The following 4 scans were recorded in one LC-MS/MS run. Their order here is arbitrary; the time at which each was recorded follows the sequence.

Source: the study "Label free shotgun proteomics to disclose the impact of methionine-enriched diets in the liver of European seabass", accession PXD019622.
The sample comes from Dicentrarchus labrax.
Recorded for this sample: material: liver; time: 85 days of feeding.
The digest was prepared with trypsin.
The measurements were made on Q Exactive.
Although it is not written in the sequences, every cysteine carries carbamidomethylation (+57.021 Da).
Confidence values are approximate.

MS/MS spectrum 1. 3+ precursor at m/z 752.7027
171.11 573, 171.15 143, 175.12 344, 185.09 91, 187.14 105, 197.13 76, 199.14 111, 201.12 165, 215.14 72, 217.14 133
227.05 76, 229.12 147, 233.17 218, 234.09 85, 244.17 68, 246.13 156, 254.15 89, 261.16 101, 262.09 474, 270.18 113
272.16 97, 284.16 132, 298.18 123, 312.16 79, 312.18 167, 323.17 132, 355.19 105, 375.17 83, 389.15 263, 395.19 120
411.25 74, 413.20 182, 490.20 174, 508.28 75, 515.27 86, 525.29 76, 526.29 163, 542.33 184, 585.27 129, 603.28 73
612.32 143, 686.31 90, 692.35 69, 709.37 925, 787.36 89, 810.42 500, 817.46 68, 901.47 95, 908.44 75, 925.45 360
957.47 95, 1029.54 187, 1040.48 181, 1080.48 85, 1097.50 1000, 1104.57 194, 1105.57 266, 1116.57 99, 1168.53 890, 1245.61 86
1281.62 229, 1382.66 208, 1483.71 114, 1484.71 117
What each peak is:
175.12  y1 +R
312.18  y2 +H
411.25  y3 +V
525.29  y4 +N
612.32  y5 +S
709.37  y6 +P
355.19  y6^2
810.42  y7 +T
925.45  y8 +D
1040.48  y9 +D
1097.50  y10 +G
1168.53  y11 +A
1281.62  y12 +L
1382.66  y13 +T
1483.71  y14 +T
171.11  b2 +AV
272.16  b3 +T
692.35  y6-NH3
254.15  b3-H2O
957.47  b9-H2O
244.17  a3
185.09  int(PS)
187.14  int(LT-CO)
197.13  int(LT-H2O)
201.12  int(VT)
215.14  int(LT)
229.12  int(ID)
234.09  int(TC-CO)
262.09  int(TC)
375.17  int(TCI)
389.15  int(CID)
490.20  int(TCID)
1484.71  y14+i
Plausible peptides: {"AVTCIDLTTLAGDDTPSNVHR": 0.99}
Elution time: 88.1 minutes

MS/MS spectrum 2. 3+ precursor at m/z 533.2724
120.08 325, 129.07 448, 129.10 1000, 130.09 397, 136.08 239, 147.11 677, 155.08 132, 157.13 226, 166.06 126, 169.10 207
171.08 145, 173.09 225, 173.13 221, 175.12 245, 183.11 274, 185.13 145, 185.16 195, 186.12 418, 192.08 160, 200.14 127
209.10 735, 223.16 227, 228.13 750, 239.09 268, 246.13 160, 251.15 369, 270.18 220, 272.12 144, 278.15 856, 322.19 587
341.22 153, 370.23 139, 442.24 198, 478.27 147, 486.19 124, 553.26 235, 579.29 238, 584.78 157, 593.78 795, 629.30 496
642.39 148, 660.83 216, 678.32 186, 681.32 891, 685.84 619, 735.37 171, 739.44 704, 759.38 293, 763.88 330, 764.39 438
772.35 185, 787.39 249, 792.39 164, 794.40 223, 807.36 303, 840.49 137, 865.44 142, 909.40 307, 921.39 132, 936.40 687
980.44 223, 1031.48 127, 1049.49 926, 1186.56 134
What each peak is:
147.11  y1 +K
278.15  y2 +M
678.32  y5 +ERD
807.36  y6 +E
936.40  y7 +E
1049.49  y8 +L
1186.56  y9 +H
593.78  y9^2
629.30  y10^2 +A
685.84  y11^2 +L
735.37  y12^2 +V
763.88  y13^2 +G
129.07  b2 +AG
228.13  b3 +V
341.22  b4 +L
660.83  b12^2
129.10  y1-H2O
130.09  y1-NH3
1031.48  y8-H2O
584.78  y9-H2O^2
200.14  a3
157.13  int(LA-CO)
185.13  int(LA)
209.10  int(AH)
223.16  int(HL-CO)
251.15  int(HL)
270.18  int(GVL)
322.19  int(LAH)
764.39  y13^2+i
Plausible peptides: {"AGVLAHLEEERDMK": 0.99}
Likely also present: EAALGAGFSDK/2 at m/z 533.26, with b3 272.12, y5 553.26, y7 681.32, y8 794.40, y9 865.44
Elution time: 44.2 minutes

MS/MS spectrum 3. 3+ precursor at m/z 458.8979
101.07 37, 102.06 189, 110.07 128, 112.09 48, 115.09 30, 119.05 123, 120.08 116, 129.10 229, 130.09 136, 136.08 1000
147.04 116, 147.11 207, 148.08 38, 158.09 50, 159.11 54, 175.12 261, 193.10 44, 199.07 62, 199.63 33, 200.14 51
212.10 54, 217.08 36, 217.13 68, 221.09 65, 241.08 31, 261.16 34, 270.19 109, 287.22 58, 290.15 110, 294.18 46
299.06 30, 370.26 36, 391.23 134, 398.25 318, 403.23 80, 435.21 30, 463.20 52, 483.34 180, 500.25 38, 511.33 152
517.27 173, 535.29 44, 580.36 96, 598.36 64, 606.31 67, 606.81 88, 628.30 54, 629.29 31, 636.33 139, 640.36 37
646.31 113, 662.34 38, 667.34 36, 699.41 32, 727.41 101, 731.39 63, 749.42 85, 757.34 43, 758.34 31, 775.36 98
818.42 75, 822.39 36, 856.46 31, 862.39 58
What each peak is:
147.11  y1 +K
294.18  y2 +F
391.23  y3 +P
535.29  y5 +GS
636.33  y6 +T
749.42  y7 +I
606.31  y12^2
221.09  b2 +YG
129.10  y1-H2O
130.09  y1-NH3
517.27  y5-H2O
822.39  b8-H2O
193.10  a2
212.10  int(GGP)
110.07  imm. H
120.08  imm. F
136.08  imm. Y
606.81  y12^2+i
Plausible peptides: {"YGGPNHITGSPFK": 0.99}
Elution time: 38.2 minutes

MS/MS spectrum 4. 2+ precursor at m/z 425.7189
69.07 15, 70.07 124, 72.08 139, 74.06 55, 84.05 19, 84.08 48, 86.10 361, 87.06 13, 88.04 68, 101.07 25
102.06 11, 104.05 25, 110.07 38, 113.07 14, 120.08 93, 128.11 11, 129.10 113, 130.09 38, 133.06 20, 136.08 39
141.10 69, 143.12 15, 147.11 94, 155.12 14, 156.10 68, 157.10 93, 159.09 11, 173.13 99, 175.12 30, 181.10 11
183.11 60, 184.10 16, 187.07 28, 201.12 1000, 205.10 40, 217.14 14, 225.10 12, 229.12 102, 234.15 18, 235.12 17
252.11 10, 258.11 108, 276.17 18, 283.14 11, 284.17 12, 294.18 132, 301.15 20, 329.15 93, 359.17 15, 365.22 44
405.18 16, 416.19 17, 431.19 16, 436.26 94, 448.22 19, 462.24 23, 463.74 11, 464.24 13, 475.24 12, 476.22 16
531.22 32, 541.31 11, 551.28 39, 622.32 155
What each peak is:
147.11  y1 +K
294.18  y2 +F
365.22  y3 +A
436.26  y4 +A
551.28  y5 +D
622.32  y6 +A
229.12  b2 +DI
129.10  y1-H2O
130.09  y1-NH3
276.17  y2-H2O
88.04  a1
201.12  a2
187.07  int(AD)
258.11  int(ADA)
329.15  int(ADAA)
405.18  int(DAAF)
84.08  imm. K-NH3
86.10  imm. L/I
120.08  imm. F
Plausible peptides: {"DIADAAFK": 0.99}
Elution time: 55.5 minutes